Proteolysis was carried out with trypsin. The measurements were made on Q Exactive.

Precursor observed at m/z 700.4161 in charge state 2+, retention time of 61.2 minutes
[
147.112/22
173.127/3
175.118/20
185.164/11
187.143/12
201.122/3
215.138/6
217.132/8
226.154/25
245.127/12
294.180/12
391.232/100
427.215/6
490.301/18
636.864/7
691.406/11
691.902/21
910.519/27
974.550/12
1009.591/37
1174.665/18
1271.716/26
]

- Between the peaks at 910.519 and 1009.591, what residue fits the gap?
  The difference is 99.072, which corresponds to valine (V), residue mass 99.068.

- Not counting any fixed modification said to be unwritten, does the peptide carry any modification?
  Nope.

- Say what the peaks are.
    147.112 y1
  294.180 y2
  391.232 y3
  490.301 y4
  974.550 y8
  1174.665 y10
  1271.716 y11
  226.154 b2
  910.519 b8
  1009.591 b9
  691.406 parent-H2O 2+
  691.902 parent-NH3 2+
  173.127 internal SI-CO
  201.122 internal SI
  217.132 internal PF-CO
  245.127 internal PF
  427.215 internal PSIE

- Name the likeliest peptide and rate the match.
  KPSIELLEVPFK [0.99]

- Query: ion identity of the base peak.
  The signal at m/z 391.232 corresponds to y3, namely the last 3 residues (PFK), charge 1+.